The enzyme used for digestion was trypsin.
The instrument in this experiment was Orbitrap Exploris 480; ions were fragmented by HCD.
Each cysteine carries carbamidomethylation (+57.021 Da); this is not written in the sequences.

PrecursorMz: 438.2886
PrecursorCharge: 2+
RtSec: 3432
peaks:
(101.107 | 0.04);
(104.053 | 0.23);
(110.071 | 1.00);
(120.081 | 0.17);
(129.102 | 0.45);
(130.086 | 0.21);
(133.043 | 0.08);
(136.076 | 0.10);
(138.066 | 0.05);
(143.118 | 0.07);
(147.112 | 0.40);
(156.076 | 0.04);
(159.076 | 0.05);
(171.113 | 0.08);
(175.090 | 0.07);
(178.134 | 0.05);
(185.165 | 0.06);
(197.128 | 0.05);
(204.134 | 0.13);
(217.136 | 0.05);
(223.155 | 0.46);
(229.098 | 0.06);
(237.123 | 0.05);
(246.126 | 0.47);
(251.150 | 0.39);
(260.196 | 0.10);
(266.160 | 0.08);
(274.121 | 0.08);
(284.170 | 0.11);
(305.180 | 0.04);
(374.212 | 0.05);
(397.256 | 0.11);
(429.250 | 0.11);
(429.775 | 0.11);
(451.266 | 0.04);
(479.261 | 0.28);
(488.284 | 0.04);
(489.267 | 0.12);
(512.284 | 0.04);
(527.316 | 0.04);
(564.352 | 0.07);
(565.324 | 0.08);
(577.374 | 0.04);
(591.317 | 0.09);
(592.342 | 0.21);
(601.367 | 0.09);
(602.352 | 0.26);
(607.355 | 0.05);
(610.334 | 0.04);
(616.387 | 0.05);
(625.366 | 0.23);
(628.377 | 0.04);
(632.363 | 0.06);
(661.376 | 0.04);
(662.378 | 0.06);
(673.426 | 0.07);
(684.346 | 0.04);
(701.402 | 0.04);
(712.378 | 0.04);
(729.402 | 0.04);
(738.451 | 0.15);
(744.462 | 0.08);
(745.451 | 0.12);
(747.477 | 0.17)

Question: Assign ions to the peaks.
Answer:
y1 +K 147.112
y2 +L 260.196
y5 +GIF 577.374
y7 +GL 747.477
b6 616.387
y1-H2O 129.102
y1-NH3 130.086
y6-NH3 673.426
a1 101.107
precursor-NH3 2+ 429.775
immonium F 120.081

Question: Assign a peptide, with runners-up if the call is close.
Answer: KGLGIFLK
Estimated confidence: probable